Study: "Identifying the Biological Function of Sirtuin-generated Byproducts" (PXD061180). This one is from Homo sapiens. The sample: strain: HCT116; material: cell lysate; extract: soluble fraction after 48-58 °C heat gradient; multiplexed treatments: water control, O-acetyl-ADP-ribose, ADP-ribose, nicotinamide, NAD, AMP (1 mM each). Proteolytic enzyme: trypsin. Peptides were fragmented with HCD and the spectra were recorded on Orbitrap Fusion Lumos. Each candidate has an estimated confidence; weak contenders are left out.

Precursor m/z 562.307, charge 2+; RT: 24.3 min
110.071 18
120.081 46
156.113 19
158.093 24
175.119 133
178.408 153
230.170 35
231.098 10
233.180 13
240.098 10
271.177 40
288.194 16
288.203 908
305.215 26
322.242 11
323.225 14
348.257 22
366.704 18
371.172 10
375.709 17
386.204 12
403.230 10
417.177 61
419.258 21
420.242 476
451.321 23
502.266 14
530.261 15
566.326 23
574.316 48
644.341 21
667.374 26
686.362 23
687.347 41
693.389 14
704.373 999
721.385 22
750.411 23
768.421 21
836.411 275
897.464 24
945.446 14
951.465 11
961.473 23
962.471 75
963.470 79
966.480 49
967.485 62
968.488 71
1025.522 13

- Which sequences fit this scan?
    (+304.21)-DPGFDLR (0.98)

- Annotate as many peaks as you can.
  120.08 (imm F), 158.09 (y1-NH3), 175.12 (y1), 271.18 (y2-NH3), 288.20 (y2), 305.22 (cleaved tag), 386.20 (y3-NH3), 403.23 (y3), 417.18 (internal PGFD), 420.24 (b1), 530.26 (internal PGFDL), 574.32 (b3), 686.36 (y6-H2O), 687.35 (y6-NH3), 693.39 (a4), 704.37 (y6), 721.39 (b4), 836.41 (b5)

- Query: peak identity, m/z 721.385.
  The annotation at m/z 721.385 is b4, which stands for the first 4 residues (DPGF), charge 1+.

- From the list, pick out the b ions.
  b1, b3, b4 and b5.

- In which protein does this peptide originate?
  Ester hydrolase C11orf54 (C11orf54, Q9H0W9), residues 257 to 263.